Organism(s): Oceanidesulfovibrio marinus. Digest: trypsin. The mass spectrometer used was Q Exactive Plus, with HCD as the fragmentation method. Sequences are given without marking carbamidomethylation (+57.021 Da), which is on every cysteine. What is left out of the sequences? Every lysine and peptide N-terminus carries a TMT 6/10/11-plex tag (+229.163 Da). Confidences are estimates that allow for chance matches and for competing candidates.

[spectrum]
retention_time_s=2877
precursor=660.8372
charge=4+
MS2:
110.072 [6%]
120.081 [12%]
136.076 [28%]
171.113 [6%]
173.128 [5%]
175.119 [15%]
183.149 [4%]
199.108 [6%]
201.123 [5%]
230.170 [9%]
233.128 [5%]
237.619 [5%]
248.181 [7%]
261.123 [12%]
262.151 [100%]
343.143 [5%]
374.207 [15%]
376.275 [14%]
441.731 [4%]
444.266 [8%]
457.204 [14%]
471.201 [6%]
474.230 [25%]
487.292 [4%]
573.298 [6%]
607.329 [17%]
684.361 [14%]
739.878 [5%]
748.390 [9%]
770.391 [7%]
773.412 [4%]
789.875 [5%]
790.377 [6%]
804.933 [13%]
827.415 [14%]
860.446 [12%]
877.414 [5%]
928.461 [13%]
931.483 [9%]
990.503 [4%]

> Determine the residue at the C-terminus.
R (arginine).

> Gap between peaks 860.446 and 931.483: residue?
The separation is 71.037, consistent with alanine (A) at residue mass 71.037.

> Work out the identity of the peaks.
  175.119 y1
  262.151 y2
  474.230 y4
  237.619 y4^2+
  573.298 y5
  773.412 y7
  860.446 y8
  931.483 y9
  444.266 b2
  607.329 b3
  770.391 b4
  827.415 b5
  928.461 b6
  457.204 y4-NH3
  171.113 internal-TP-CO
  173.128 internal-SI-CO
  199.108 internal-TP
  201.123 internal-SI
  343.143 internal-PMN
  471.201 internal-PMNQ
  136.076 imm(Y)
  230.170 cleaved tag

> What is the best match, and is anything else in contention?
VDYYGTPTPMNQLASISVPDSR
Probability correct: 0.99

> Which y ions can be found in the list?
y1, y2, y4, y5, y7, y8 and y9.

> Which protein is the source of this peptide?
Ribosome-recycling factor (frr, A0A6P1ZM55), residues 41 to 62.

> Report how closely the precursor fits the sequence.
The calculated m/z equals 660.8349; accordingly, the error equals +3.5 ppm.

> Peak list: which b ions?
b2, b3, b4, b5 and b6.